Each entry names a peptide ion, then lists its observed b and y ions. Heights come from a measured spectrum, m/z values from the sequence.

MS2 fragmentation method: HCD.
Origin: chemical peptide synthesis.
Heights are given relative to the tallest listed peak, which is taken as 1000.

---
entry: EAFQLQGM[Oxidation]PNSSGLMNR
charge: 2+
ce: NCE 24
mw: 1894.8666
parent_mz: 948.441
masses: [1420.667, 1307.583, 1179.525, 1122.503, 975.468, 921.413, 878.415, 848.401, 774.867, 774.378, 764.372, 717.357, 677.340, 654.295, 590.308, 589.298, 476.214, 420.202, 348.155, 289.162, 201.087]
heights: [170, 250, 540, 120, 1000, 180, 60, 80, 80, 70, 80, 70, 70, 50, 120, 150, 150, 100, 60, 110, 50]
assignment: ["y13+", "y12+", "y11+", "y10+", "y9+", "b8+", "y8+", "y15++", "y14++", "b7+", "y7+", "b6+", "y6+", "y12++", "y5+", "b5+", "b4+", "y3+", "b3+", "y2+", "b2+"]

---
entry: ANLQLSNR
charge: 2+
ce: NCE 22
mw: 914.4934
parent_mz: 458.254
masses: [844.464, 730.421, 617.337, 540.314, 489.278, 427.230, 422.735, 376.194, 365.714, 309.172, 299.171, 289.162, 186.087, 175.119]
heights: [20, 530, 800, 80, 1000, 140, 110, 580, 380, 30, 390, 70, 760, 30]
assignment: ["y7+", "y6+", "y5+", "b5+", "y4+", "b4+", "y7++", "y3+", "y6++", "y5++", "b3+", "y2+", "b2+", "y1+"]

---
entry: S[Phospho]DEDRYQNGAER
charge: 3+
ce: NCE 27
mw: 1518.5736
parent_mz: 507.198
masses: [837.385, 676.795, 674.322, 619.281, 554.760, 546.263, 497.247, 432.220, 419.196, 375.199, 304.162, 273.635, 175.119]
heights: [50, 370, 110, 780, 760, 1000, 170, 600, 50, 180, 120, 50, 80]
assignment: ["y7+", "y11++", "y6+", "y10++", "y9++", "y5+", "y8++", "y4+", "y7++", "y3+", "y2+", "y5++", "y1+"]

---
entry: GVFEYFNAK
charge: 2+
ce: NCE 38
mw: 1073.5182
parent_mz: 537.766
masses: [918.436, 771.367, 642.325, 479.261, 433.208, 332.193, 304.166, 218.150, 157.097, 147.113]
heights: [210, 440, 990, 790, 20, 1000, 120, 570, 390, 310]
assignment: ["y7+", "y6+", "y5+", "y4+", "b4+", "y3+", "b3+", "y2+", "b2+", "y1+"]

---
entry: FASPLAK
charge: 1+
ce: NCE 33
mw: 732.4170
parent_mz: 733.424
masses: [587.319, 586.356, 516.282, 515.319, 428.287, 403.198, 331.234, 306.145, 219.113, 218.150, 147.113]
heights: [110, 50, 120, 320, 1000, 80, 80, 150, 120, 340, 40]
assignment: ["b6+", "y6+", "b5+", "y5+", "y4+", "b4+", "y3+", "b3+", "b2+", "y2+", "y1+"]

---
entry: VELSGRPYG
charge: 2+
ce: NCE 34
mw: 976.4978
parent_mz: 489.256
masses: [878.437, 749.394, 642.357, 636.310, 549.278, 492.257, 375.201, 342.202, 336.155, 318.659, 239.103, 229.118]
heights: [230, 1000, 10, 670, 190, 20, 10, 20, 180, 20, 20, 710]
assignment: ["y8+", "y7+", "b6+", "y6+", "y5+", "y4+", "y7++", "b3+", "y3+", "y6++", "y2+", "b2+"]

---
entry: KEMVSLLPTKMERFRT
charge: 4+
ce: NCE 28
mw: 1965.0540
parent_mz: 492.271
masses: [801.454, 789.445, 739.911, 696.395, 688.370, 639.853, 613.327, 583.311, 575.286, 534.785, 488.254, 484.261, 426.904, 389.210, 120.066]
heights: [20, 10, 30, 20, 250, 70, 10, 1000, 180, 50, 70, 20, 30, 210, 40]
assignment: ["b7+", "y13++", "y12++", "y11++", "b6+", "y10++", "y15+++", "y9++", "b5+", "y8++", "b4+", "y7++", "y10+++", "y9+++", "y1+"]

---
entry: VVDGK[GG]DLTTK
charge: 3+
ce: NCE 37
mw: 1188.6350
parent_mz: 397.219
masses: [991.505, 876.479, 819.457, 577.319, 462.292, 421.224, 410.232, 349.208, 314.171, 248.160, 199.144, 175.108, 147.113]
heights: [120, 100, 150, 1000, 380, 20, 160, 610, 30, 690, 240, 40, 590]
assignment: ["y8+", "y7+", "y6+", "y5+", "y4+", "b7++", "y6++", "y3+", "b3+", "y2+", "b2+", "y3++", "y1+"]

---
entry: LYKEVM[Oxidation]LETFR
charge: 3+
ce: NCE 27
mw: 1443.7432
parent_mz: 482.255
masses: [1040.508, 1022.523, 911.466, 893.480, 812.397, 780.396, 666.337, 665.362, 633.361, 584.805, 552.278, 511.765, 456.236, 447.244, 423.235, 406.702, 390.702, 333.184, 322.187, 277.155, 175.119]
heights: [120, 20, 70, 30, 70, 120, 1000, 470, 90, 830, 440, 10, 10, 20, 450, 30, 150, 20, 70, 90, 80]
assignment: ["y8+", "b8+", "y7+", "b7+", "y6+", "b6+", "y10++", "y5+", "b5+", "y9++", "y4+", "b8++", "y7++", "b7++", "y3+", "y6++", "b6++", "y5++", "y2+", "b2+", "y1+"]